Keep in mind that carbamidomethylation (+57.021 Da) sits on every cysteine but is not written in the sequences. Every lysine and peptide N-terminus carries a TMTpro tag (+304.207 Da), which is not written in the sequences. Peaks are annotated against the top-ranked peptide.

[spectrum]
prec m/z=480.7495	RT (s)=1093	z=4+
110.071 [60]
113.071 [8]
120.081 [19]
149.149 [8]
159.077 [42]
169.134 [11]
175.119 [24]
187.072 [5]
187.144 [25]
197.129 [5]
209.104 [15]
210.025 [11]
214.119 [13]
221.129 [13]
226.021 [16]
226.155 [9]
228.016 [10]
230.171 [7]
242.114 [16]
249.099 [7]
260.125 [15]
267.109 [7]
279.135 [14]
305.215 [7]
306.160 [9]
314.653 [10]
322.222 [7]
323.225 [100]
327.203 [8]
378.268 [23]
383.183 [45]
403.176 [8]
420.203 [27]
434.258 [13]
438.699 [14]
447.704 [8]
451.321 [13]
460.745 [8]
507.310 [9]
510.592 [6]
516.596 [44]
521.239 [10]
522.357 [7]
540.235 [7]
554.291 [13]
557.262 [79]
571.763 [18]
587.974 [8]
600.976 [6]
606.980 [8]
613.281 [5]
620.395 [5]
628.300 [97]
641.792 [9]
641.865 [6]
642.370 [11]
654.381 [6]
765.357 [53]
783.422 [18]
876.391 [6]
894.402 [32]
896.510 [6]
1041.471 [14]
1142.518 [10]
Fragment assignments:
  110.07 imm H
  120.08 imm F
  159.08 GT internal
  175.12 y1
  209.10 HA internal
  249.10 EH-H2O internal
  267.11 EH internal
  279.14 y4++
  305.22 tag ion
  306.16 y2
  314.65 y5++
  378.27 a1
  383.18 y6++
  403.18 y3-NH3
  420.20 y3
  438.70 y7-H2O++
  447.70 y7++
  521.24 y8++
  540.24 y4-NH3
  557.26 y4
  571.76 y9++
  613.28 y10-H2O++
  628.30 y5
  765.36 y6
  876.39 y7-H2O
  894.40 y7
  1041.47 y8
  1142.52 y9
Proposed sequence: TGTITTFEHAHNMR
Certainty: secure
Other possibilities: none
Error: +2.3 ppm
Backbone bonds with an ion: 9 of 13
Source protein: Elongation factor 2 (Eef2, P58252)
Measured neutral mass: 1918.969 Da

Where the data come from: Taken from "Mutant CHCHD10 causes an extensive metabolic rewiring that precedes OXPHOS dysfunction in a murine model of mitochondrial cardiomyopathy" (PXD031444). Species sampled: Mus musculus. Sample details: material: heart. Protease used: trypsin. The instrument was Orbitrap Fusion Lumos, and the fragmentation method was HCD.